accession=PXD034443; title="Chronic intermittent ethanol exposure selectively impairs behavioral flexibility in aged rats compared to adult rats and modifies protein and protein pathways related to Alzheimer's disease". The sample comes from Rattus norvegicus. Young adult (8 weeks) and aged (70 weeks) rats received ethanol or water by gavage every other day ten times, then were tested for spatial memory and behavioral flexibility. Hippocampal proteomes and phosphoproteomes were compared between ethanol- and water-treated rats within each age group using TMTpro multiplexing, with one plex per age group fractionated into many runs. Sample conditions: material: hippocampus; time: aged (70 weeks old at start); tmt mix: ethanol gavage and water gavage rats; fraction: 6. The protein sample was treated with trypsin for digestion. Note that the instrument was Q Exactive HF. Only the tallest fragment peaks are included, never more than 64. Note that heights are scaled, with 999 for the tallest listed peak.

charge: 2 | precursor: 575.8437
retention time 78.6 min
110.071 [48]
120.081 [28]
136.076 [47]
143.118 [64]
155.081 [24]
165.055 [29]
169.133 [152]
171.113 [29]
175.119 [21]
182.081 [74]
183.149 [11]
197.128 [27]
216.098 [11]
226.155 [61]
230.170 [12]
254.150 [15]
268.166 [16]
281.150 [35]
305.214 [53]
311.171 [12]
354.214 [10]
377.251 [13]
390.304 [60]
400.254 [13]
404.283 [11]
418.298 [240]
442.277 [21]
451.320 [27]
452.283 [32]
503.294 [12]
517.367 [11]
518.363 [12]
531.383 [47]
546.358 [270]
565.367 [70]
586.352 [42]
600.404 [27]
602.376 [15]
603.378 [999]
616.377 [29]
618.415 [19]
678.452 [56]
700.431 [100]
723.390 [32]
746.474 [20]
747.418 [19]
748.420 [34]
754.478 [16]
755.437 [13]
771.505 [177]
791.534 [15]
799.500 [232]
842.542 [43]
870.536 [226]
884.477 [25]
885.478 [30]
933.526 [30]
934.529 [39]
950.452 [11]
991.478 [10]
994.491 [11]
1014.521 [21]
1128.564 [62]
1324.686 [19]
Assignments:
mz,ion
136.076,imm. Y
143.118,int(VA-CO)
155.081,int(GP)
169.133,int(PV-CO)
171.113,int(VA)
182.081,y1
197.128,int(PV)
254.150,int(GPV)
268.166,int(PVA)
281.150,y2
305.214,tag ion
390.304,a1
418.298,b1
518.363,a2
546.358,b2
586.352,b3-NH3
603.378,b3
700.431,b4
771.505,a5
799.500,b5
842.542,a6
870.536,b6
Hits:
#1 (+304.21)-LQGPVAVY (secure, 99%)
PTMs: a TMTpro tag on the N-terminus
Formula: C48[13C]7H88N10[15N]2O14
Monoisotopic mass: 1149.6718 Da
Matched intensity: 74%
Backbone bonds with an ion: 7 of 7
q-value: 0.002
Protein: Neural cell adhesion molecule 1 (Ncam1, P13596)
Organism: Rattus norvegicus
Termini: one end was not made by the enzyme
Residues whose order the peaks leave open: none